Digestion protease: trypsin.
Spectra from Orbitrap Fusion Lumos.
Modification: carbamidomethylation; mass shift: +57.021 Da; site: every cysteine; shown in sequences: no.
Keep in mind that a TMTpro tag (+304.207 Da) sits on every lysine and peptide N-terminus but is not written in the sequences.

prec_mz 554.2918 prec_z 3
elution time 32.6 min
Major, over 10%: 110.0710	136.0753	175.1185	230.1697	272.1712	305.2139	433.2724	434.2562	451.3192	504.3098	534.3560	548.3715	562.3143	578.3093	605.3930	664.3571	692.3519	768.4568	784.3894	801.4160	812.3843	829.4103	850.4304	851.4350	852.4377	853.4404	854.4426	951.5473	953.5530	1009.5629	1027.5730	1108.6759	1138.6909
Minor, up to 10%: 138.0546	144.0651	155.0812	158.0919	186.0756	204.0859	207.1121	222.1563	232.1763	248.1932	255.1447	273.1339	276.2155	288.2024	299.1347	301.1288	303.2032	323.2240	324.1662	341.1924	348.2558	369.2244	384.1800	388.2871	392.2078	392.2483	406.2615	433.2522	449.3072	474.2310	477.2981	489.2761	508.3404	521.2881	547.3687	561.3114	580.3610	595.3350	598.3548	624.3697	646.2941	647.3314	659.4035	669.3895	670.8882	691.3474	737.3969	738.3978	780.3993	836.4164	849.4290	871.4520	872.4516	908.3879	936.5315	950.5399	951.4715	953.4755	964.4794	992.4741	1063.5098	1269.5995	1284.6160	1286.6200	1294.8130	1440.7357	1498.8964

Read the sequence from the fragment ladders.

Charge 3+ and m/z 554.2918 put the neutral mass of the precursor at 1659.854 Da.

The y-ion series, read from the C-terminus, with a start of 19.018 (water plus a proton):
y1 451.3192: +432.3014 = K(+304.21)
y2 598.3548: +147.0356 = M(+15.99)
y3 669.3895: +71.0347 = A
Step from the final y ion to the whole peptide (MH+): 991.47 = a gap that this step does not resolve

b series (read from the N-terminus; start 1.007, a proton):
b1 434.2562: +433.2489 = E with the terminal +304.21
b2 521.2881: +87.0319 = S
b3 578.3093: +57.0212 = G
b4 692.3519: +114.0426 = N
b5 829.4103: +137.0584 = H
b6 992.4741: +163.0638 = Y
b7 1063.5098: +71.0357 = A
The whole peptide (MH+ - H2O) lies 579.34 above the last b ion, matching maybe K(+304.21) + M(+15.99); order not shown

Sequence matched: ESGNHYAM(+15.99)K (theoretical mass 1659.854 Da).

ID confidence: high
Peak annotations: imm. H 110.0710 | imm. Y 136.0753 | whole tag 305.2139 | a(1) 406.2615 | b(1) 434.2562 | y(1) 451.3192 | b(2) 521.2881 | y(2)-CH4SO 534.3560 | b(3) 578.3093 | y(2) 598.3548 | y(3)-CH4SO 605.3930 | a(4) 664.3571 | y(3) 669.3895 | b(4) 692.3519 | y(4)-CH4SO 768.4568 | a(5) 801.4160 | b(5)-NH3 812.3843 | b(5) 829.4103 | a(6) 964.4794 | b(6) 992.4741 | b(7) 1063.5098